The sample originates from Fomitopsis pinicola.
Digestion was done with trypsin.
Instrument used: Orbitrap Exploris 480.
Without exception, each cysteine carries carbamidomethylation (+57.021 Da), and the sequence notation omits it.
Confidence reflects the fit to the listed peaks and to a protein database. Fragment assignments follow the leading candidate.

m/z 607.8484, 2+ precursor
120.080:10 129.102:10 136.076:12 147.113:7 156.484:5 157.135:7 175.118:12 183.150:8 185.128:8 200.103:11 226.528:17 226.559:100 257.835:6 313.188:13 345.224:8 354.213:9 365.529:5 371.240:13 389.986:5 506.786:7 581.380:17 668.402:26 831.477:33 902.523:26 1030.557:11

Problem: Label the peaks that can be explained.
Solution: y1 at 175.12 | y3 at 371.24 | y5 at 581.38 | y6 at 668.40 | y7 at 831.48 | y8 at 902.52 | y9 at 1030.56 | b2 at 185.13 | b3 at 313.19 | y3-NH3 at 354.21 | y9-H2O++ at 506.79 | a2 at 157.14 | int(AQ) at 200.10 | Y immonium at 136.08

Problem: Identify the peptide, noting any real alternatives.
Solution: LAQAYSPIPVR
Estimated confidence: 99%

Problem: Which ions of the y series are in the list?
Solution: y1, y3, y5, y6, y7, y8 and y9.